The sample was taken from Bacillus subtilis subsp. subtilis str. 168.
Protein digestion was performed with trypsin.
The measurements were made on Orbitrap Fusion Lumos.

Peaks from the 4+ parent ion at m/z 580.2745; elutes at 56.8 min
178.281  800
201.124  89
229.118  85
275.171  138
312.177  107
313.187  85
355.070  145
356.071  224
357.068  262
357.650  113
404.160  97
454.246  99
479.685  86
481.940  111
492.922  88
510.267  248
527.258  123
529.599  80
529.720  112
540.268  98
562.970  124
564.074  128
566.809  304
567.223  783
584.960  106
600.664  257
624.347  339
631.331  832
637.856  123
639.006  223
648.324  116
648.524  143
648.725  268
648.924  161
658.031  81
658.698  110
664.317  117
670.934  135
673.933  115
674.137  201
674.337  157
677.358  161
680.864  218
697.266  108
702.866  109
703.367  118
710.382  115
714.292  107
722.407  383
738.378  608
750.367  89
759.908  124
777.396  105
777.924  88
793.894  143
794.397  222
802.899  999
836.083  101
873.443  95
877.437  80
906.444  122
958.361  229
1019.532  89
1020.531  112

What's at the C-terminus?
K = lysine.

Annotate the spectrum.
m/z 275.171: y2 +QK
m/z 527.258: y4 +HD
m/z 664.317: y5 +H
m/z 777.396: y6 +L
m/z 906.444: y7 +E
m/z 1019.532: y8 +I
m/z 510.267: y8 2+
m/z 566.809: y9 2+ +I
m/z 631.331: y10 2+ +E
m/z 680.864: y11 2+ +V
m/z 454.246: y11 3+
m/z 738.378: y12 2+ +D
m/z 802.899: y13 2+ +E
m/z 404.160: b4
m/z 567.223: b5 +Y
m/z 714.292: b6 +F
m/z 958.361: b8 +ED
m/z 793.894: y13-H2O 2+
m/z 697.266: b6-NH3
m/z 201.124: int. VE-CO
m/z 229.118: int. VE
m/z 794.397: y13-H2O 2+ iso1
m/z 1020.531: y8 iso1

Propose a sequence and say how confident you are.
M[Oxidation]AANYFEDVEIIELHHDQK (prob. 0.99)

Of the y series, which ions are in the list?
y2, y4, y5, y6, y7, y8, y9, y10, y11, y12 and y13.